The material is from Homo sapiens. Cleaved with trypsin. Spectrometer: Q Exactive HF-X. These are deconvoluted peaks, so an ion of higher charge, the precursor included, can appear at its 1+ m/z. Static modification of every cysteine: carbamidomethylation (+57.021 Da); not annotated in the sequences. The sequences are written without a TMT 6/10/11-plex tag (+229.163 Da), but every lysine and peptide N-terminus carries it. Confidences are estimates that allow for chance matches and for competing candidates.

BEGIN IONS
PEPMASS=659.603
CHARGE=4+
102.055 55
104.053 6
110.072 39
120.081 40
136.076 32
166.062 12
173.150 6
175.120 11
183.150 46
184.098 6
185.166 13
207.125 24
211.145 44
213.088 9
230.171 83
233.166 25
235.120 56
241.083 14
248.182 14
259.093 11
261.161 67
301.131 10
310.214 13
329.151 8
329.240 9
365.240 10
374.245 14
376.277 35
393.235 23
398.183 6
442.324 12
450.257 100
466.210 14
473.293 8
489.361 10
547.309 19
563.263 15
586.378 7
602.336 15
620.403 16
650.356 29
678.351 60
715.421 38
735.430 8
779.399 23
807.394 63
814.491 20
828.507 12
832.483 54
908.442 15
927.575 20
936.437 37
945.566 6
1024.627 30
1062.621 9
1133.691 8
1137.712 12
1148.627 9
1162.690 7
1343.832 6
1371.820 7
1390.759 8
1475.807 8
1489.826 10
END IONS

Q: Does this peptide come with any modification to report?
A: The answer is no.

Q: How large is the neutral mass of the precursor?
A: 2634.383 Da, obtained as 4 × (m/z − 1.00728).

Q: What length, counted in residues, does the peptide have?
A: It contains 18 residues.

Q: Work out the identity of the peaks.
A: 329.151 [y2] | 466.210 [y3] | 563.263 [y4] | 1148.627 [y7] | 1390.759 [y9] | 1489.826 [y10] | 393.235 [b1] | 450.257 [b2] | 547.309 [b3] | 678.351 [b4] | 807.394 [b5] | 936.437 [b6] | 365.240 [a1] | 650.356 [a4] | 779.399 [a5] | 908.442 [a6] | 310.214 [internal-PLV] | 398.183 [internal-PHY] | 586.378 [internal-KDL] | 602.336 [internal-EKD] | 715.421 [internal-IEKD] | 102.055 [E immonium] | 104.053 [M immonium] | 110.072 [H immonium] | 120.081 [F immonium] | 136.076 [Y immonium] | 230.171 [whole tag]

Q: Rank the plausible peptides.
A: YGPMEEPLVIEKDLPHYF
Confidence: 0.99

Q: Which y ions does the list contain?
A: y2, y3, y4, y7, y9 and y10.

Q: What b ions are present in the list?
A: b1, b2, b3, b4, b5 and b6.

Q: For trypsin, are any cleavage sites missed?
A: 1, on the C-terminal side of K12.